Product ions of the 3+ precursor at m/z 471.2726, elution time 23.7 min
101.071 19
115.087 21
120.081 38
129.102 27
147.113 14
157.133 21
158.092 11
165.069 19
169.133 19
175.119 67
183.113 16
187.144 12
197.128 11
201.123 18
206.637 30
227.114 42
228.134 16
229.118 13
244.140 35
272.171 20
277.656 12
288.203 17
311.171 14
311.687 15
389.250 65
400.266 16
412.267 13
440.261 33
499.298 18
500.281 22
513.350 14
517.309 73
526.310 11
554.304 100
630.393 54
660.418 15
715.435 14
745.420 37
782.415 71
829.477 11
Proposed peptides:
#1 SRPVNLDLQTIR, probability 99%
Mods: none | Theoretical neutral mass: 1410.7943 Da | Error: +1.2 ppm | Share of listed intensity explained: 72% | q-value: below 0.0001 | Order not shown by the fragments: S1-R2, P3-V4
Peak labels:
| m/z | ion |
|---|---|
| 101.071 | imm Q |
| 158.092 | y1-NH3+ |
| 169.133 | int PV-CO |
| 175.119 | y1+ |
| 197.128 | int PV |
| 201.123 | int LD-CO |
| 227.114 | b2-NH3+ |
| 228.134 | int NL |
| 229.118 | int LD |
| 244.140 | b2+ |
| 277.656 | b5++ |
| 288.203 | y2+ |
| 311.171 | int PVN |
| 389.250 | y3+ |
| 412.267 | a4+ |
| 440.261 | b4+ |
| 499.298 | y4-H2O+ |
| 500.281 | y4-NH3+ |
| 517.309 | y4+ |
| 526.310 | a5+ |
| 554.304 | b5+ |
| 630.393 | y5+ |
| 745.420 | y6+ |
| 782.415 | b7+ |

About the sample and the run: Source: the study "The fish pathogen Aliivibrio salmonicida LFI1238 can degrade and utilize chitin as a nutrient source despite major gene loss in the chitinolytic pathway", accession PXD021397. Organism of origin: Aliivibrio salmonicida LFI1238. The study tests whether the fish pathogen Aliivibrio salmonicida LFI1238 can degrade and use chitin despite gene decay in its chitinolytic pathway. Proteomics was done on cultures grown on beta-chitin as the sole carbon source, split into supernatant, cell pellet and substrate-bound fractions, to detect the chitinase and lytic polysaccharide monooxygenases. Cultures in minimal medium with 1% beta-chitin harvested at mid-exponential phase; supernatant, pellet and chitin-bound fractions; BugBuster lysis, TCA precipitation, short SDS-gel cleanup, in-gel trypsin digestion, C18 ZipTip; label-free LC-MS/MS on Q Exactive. Experimental condition: strain: LFI1238; medium: minimal medium with 1% beta-chitin as sole carbon source; time: mid-exponential phase. Enzyme used for proteolysis: trypsin. Acquisition: HCD on Q Exactive.